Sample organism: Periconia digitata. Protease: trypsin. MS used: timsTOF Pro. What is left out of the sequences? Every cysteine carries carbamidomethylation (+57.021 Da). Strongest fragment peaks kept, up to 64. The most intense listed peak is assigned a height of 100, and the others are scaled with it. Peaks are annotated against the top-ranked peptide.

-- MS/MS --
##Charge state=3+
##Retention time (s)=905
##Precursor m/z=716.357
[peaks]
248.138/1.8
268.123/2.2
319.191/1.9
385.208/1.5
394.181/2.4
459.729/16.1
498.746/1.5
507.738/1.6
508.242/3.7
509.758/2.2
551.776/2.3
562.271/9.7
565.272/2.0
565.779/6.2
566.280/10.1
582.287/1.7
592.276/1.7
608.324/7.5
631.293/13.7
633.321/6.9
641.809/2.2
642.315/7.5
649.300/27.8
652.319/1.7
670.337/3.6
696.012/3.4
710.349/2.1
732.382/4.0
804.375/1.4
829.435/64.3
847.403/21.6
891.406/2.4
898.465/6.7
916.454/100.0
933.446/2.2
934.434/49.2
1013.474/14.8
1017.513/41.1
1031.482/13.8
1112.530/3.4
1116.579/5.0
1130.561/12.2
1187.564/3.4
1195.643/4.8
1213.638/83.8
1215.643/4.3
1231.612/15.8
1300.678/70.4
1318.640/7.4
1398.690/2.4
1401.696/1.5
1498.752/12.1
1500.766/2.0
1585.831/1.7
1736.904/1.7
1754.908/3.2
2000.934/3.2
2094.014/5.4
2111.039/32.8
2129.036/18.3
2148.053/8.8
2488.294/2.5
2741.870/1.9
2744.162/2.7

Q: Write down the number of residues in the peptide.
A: It has 21 residues.

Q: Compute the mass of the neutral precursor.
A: Applying (m/z − 1.00728) × 3 yields 2146.049 Da.

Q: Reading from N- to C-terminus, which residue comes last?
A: K (lysine).

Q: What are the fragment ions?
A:
y3: 319.191
y6: 633.321
y7: 732.382
y8: 829.435
y9: 916.454
y10: 1017.513
y11: 1116.579
y12: 1213.638
y13: 1300.678
y14: 1401.696
y15: 1498.752
b3: 394.181
b5: 562.271
b6: 649.300
b8: 847.403
b9: 934.434
b10: 1031.482
b11: 1130.561
b11++: 565.779
b12: 1231.612
b13: 1318.640
b20: 2000.934
y9-H2O: 898.465
y12-H2O: 1195.643
y13-NH3++: 642.315
b6-H2O: 631.293
b10-H2O: 1013.474
b10-NH3++: 507.738
b11-H2O: 1112.530
parent-H2O+++: 710.349
int TSPV: 385.208
int PVNAEA: 582.287

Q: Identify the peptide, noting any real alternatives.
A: {"HQQPASPTSPVTSPVNAEATK": "almost certain"}

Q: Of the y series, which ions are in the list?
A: y3, y6, y7, y8, y9, y10, y11, y12, y13, y14 and y15.